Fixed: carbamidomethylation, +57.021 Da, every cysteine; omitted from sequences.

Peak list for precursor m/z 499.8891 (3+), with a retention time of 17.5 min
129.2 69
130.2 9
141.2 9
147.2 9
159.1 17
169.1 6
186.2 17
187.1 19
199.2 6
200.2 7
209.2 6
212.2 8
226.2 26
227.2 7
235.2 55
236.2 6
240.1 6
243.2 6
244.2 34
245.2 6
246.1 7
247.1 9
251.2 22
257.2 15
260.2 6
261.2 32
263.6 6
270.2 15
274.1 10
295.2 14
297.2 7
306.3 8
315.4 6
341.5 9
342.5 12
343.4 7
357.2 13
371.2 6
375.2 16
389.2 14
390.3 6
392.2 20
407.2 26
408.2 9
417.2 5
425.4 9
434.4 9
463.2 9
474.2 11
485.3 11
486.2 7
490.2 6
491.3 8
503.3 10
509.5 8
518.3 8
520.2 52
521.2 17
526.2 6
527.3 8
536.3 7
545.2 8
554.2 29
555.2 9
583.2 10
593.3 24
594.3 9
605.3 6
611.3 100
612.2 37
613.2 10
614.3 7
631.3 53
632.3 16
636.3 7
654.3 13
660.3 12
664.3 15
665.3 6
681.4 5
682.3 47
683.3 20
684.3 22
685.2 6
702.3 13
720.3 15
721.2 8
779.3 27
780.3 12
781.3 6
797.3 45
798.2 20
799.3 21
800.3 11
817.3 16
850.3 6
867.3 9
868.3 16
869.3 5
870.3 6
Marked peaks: none
Top candidate: not identified
Observed mass: 1496.645 Da

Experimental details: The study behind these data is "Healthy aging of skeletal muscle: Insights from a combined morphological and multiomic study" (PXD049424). organism=Homo sapiens. Experimental condition: material: skeletal muscle biopsy; clinical group: healthy (no neuromuscular disorder); extract: whole tissue protein lysate, tryptic digest. The peptides come from proteins digested with trypsin. The instrument was Orbitrap Fusion Lumos, and the fragmentation method was HCD. Fragment m/z values are accurate only to about 0.5.